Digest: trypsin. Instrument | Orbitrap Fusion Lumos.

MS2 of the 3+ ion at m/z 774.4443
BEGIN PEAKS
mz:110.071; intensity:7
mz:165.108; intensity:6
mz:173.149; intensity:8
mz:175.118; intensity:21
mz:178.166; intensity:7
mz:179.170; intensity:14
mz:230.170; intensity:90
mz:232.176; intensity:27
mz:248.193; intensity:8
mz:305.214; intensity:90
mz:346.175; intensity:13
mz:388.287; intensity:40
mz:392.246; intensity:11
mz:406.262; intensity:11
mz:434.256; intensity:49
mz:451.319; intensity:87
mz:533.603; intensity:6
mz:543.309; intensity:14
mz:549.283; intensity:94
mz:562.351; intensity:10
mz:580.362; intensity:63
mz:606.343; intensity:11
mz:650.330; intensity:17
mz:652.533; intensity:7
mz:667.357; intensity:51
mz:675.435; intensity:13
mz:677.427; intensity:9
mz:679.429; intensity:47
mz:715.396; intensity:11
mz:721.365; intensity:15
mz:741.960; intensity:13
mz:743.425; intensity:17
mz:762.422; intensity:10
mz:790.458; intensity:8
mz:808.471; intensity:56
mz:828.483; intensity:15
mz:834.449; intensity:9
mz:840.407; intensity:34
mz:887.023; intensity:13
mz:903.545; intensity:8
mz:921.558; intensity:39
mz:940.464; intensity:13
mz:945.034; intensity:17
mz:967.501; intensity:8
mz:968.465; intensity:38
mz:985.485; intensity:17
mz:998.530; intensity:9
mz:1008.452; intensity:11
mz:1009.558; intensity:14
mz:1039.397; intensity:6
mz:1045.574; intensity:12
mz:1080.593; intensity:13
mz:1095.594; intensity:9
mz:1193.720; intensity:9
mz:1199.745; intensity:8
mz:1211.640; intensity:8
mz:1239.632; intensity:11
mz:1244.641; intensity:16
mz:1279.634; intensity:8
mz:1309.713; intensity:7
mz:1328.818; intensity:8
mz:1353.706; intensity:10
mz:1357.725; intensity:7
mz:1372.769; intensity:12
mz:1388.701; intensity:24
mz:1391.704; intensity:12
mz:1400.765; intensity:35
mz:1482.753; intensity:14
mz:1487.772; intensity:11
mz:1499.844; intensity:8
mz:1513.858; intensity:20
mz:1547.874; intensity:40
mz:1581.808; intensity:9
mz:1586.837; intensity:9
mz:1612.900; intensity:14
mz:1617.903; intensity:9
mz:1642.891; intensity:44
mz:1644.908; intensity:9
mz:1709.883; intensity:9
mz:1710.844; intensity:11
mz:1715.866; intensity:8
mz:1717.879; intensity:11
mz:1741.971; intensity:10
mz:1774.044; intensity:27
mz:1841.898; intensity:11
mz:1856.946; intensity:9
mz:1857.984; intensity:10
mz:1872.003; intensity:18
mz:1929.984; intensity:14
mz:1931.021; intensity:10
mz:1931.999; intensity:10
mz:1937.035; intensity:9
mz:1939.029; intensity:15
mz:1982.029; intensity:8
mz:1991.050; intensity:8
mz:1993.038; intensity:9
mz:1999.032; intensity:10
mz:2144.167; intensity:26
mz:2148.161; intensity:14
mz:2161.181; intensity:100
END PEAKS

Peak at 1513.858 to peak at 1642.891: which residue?
The step is 129.033; glutamate (E) has residue mass 129.043 and matches it.

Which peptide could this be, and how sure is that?
[TMTpro]-EDTW[Trp->Kynurenin]QK[TMTpro]LEVEK[TMTpro]
Assignment confidence: 90%

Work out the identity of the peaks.
305.214 is tag ion; 406.262 is a(1); 434.256 is b(1); 451.319 is y(1); 549.283 is b(2); 562.351 is y(2)-H2O; 580.362 is y(2); 650.330 is b(3); 675.435 is int(K[TMTpro]LE); 677.427 is y(6)²⁺; 679.429 is y(3); 790.458 is y(4)-H2O; 808.471 is y(4); 840.407 is b(4); 887.023 is y(9)²⁺; 903.545 is y(5)-H2O; 921.558 is y(5); 940.464 is a(5); 968.465 is b(5); 1372.769 is a(6); 1400.765 is b(6); 1513.858 is b(7); 1642.891 is b(8); 1741.971 is b(9)

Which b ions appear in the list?
b1, b2, b3, b4, b5, b6, b7, b8 and b9.

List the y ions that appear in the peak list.
y1, y2, y3, y4, y5, y6 and y9.

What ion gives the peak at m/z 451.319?
The signal at m/z 451.319 corresponds to y(1), namely the last residue (K), charge 1+.

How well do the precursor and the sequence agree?
Error +0.6 ppm vs. calculated m/z 774.4438.